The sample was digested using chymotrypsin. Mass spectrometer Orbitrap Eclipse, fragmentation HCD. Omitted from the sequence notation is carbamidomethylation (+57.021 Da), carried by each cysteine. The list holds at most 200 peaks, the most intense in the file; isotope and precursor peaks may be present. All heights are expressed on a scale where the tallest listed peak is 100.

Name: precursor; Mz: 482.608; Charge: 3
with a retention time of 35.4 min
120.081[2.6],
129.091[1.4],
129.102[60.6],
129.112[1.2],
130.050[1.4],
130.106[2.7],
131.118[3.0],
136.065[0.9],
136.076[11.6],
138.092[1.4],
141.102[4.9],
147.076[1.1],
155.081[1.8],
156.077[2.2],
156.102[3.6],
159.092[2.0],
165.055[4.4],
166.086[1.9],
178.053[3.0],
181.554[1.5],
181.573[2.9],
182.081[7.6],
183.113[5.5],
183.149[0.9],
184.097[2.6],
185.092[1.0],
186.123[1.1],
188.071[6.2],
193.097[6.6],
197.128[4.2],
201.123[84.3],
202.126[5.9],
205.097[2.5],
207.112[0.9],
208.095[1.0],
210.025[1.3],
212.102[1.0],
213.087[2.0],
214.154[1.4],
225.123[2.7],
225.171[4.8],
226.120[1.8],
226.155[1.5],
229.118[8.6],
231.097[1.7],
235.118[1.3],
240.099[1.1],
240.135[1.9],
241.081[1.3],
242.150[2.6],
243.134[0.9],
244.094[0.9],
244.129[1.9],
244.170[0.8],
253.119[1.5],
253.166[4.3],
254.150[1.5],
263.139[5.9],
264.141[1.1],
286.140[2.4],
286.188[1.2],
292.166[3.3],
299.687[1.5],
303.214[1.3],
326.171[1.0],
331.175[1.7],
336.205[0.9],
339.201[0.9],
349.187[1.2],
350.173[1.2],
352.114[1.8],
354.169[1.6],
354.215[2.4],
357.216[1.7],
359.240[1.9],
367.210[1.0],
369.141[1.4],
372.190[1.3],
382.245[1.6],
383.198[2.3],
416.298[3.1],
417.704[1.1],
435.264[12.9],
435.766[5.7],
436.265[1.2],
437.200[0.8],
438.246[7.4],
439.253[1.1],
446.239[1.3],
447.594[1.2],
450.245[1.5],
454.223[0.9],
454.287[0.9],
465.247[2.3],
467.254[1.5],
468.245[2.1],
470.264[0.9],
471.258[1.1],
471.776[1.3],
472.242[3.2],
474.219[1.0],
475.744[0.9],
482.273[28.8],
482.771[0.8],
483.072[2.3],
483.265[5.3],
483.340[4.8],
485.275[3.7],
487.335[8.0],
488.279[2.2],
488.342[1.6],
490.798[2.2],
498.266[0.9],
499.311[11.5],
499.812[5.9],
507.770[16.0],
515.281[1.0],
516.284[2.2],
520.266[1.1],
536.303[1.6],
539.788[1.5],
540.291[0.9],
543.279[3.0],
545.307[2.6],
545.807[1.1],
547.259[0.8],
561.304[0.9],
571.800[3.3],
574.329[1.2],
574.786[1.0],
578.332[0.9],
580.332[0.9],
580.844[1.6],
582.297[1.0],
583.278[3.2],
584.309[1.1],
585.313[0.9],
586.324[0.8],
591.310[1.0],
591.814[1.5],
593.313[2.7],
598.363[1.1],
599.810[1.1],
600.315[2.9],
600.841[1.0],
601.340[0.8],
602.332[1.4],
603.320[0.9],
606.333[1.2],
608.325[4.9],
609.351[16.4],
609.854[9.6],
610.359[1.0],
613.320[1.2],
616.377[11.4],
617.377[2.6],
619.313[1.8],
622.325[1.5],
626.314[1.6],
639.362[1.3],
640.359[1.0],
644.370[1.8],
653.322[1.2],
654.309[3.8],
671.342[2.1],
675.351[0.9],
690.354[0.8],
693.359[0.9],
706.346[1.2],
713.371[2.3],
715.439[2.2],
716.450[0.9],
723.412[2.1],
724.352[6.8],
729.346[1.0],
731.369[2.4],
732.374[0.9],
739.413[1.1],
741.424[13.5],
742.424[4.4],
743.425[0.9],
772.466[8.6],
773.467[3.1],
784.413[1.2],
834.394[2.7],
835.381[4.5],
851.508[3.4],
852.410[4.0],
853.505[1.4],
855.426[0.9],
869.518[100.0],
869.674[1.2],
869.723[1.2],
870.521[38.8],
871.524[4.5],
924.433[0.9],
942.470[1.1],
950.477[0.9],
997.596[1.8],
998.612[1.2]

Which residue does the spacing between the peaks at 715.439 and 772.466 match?
Measured gap 57.027 versus residue mass 57.021: a match to glycine (G).

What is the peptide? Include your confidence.
DLGYKPGVEAIRK
Estimated confidence: 99%

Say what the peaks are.
129.102 is y1-H2O, 130.106 is y1-H2O isotope, 136.076 is imm(Y), 155.081 is PG internal, 201.123 is a2, 202.126 is a2 isotope, 226.155 is KP internal, 229.118 is b2, 244.170 is y4 2+, 254.150 is PGV internal, 286.140 is b3, 286.188 is y2-NH3, 292.166 is YK internal, 299.687 is y5-H2O 2+, 303.214 is y2, 349.187 is GYK internal, 382.245 is KPGV internal, 416.298 is y3, 435.264 is y8 2+, 435.766 is y8 2+ isotope, 436.265 is y8 2+ 2nd isotope, 446.239 is GYKP internal, 487.335 is y4, 488.342 is y4 isotope, 490.798 is y9-NH3 2+, 499.311 is y9 2+, 499.812 is y9 2+ isotope, 580.844 is y10 2+, 598.363 is y5-H2O, 600.841 is y11-NH3 2+, 601.340 is y11-NH3 2+ isotope, 609.351 is y11 2+, 609.854 is y11 2+ isotope, 610.359 is y11 2+ 2nd isotope, 616.377 is y5, 617.377 is y5 isotope, 715.439 is y6, 723.412 is precursor 2+, 731.369 is b7, 732.374 is b7 isotope, 772.466 is y7, 773.467 is y7 isotope, 851.508 is y8-H2O, 869.518 is y8, 870.521 is y8 isotope, 871.524 is y8 2nd isotope

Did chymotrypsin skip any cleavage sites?
Uncut after L2 and Y4; total 2.

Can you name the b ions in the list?
b2, b3 and b7.